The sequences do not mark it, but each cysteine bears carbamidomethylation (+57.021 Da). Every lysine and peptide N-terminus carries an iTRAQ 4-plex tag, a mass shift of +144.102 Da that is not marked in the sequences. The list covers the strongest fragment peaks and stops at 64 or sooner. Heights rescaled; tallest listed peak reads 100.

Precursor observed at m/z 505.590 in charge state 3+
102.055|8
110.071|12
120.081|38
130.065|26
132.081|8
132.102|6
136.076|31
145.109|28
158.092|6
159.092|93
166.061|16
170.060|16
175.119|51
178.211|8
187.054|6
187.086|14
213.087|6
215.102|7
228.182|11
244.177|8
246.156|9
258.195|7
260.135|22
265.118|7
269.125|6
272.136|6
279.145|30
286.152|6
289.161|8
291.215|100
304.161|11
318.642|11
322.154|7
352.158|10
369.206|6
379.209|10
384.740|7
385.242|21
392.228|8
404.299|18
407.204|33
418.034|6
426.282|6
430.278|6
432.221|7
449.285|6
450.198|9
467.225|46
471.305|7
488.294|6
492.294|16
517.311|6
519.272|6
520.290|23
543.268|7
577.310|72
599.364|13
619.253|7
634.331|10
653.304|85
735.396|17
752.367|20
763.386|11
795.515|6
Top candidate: DFIGWVWYER (prob. 0.99)
PTMs: only the fixed ones; Bonds covered: 9 of 9; Taxon: Mus musculus; Residues whose order the peaks leave open: none
Assignments: 102.055 Imm-E; 120.081 Imm-F; 136.076 Imm-Y; 145.109 intact tag; 158.092 y1-NH3; 159.092 Imm-W; 175.119 y1; 260.135 b1; 286.152 y2-H2O; 304.161 y2; 318.642 y4-NH3²⁺; 379.209 a2; 407.204 b2; 450.198 y3-NH3; 467.225 y3; 492.294 a3; 520.290 b3; 577.310 b4; 653.304 y4; 735.396 a5; 752.367 y5; 763.386 b5

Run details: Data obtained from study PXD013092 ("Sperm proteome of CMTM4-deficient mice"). Source organism: Mus musculus. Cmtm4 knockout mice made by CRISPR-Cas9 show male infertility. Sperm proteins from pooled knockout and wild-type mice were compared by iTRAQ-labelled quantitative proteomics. The sample: material: sperm; itraq mix: Cmtm4 knockout and wild type. Digestion: trypsin. Mass spectrometer used: Q Exactive.